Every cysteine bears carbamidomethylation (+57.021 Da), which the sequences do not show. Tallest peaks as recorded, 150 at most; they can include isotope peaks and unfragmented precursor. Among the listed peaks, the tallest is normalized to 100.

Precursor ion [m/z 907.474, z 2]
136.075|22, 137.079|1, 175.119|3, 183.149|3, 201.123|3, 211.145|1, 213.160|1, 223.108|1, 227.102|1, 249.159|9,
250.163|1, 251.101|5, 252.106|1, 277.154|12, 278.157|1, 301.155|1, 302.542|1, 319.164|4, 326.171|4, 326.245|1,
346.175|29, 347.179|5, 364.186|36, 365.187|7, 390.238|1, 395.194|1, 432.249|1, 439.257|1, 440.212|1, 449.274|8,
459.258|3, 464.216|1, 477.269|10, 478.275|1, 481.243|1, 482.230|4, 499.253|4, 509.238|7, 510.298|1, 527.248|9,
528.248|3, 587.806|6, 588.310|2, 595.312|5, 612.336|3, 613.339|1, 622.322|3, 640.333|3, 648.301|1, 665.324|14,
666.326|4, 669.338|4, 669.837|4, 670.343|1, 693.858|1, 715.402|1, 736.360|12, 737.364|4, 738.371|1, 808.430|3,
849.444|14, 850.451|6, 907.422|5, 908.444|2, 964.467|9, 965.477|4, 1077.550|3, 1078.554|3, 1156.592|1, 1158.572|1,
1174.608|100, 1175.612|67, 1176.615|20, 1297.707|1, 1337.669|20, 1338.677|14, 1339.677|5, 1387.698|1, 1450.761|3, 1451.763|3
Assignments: Y immonium = 136.075; Y immonium iso1 = 137.079; y1+ = 175.119; int. PI-CO = 183.149; b2+ = 201.123; int. PI = 211.145; int. SY-CO = 223.108; int. YL-CO = 249.159; int. YL-CO iso1 = 250.163; int. SY = 251.101; int. SY iso1 = 252.106; int. YL = 277.154; int. YL iso1 = 278.157; int. PID = 326.171; b3-H2O+ = 346.175; b3-H2O+ iso1 = 347.179; b3+ = 364.186; b3+ iso1 = 365.187; int. PIDI = 439.257; a4+ = 449.274; b4-H2O+ = 459.258; b4+ = 477.269; b4+ iso1 = 478.275; int. SYLY = 527.248; int. SYLY iso1 = 528.248; y10++ = 587.806; y10++ iso1 = 588.310; a5+ = 612.336; a5+ iso1 = 613.339; b5-H2O+ = 622.322; b5+ = 640.333; y5-NH3+ = 648.301; y5+ = 665.324; y5+ iso1 = 666.326; y11++ = 669.338; y11++ iso1 = 669.837; y11++ iso2 = 670.343; y6+ = 736.360; y6+ iso1 = 737.364; y6+ iso2 = 738.371; y7+ = 849.444; y7+ iso1 = 850.451; y8+ = 964.467; y8+ iso1 = 965.477; y9+ = 1077.550; y9+ iso1 = 1078.554; y10-H2O+ = 1156.592; y10+ = 1174.608; y10+ iso1 = 1175.612; y10+ iso2 = 1176.615; y11+ = 1337.669; y11+ iso1 = 1338.677; y11+ iso2 = 1339.677; y12+ = 1450.761; y12+ iso1 = 1451.763
Suggested sequence: ISYLYPIDIAPYTER 0.99
PTMs: none
Monoisotopic mass: 1812.9298 Da
Explained intensity: 91%
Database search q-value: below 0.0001
From protein: Uncharacterized protein (NEZAVI_LOCUS12289, A0A9P0HJG1)
Taxon: Nezara viridula
Measured neutral mass: 1812.933 Da
Stretches of unproven order: I1-S2, P11-E14

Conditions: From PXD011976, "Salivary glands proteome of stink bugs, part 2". The sample was sourced from Nezara viridula. Salivary gland proteomes of two phytophagous stink bugs, the invasive brown marmorated stink bug and the native southern green stink bug, were characterised by LC-MS/MS to compare salivary protein functions relevant to plant-insect interactions. This part of the dataset holds the southern green stink bug sample. Sample conditions: material: salivary glands; sex and stage: mature female; extract: soluble protein extract, trypsin digest. The digestion used trypsin. Instrument used: Q Exactive Plus.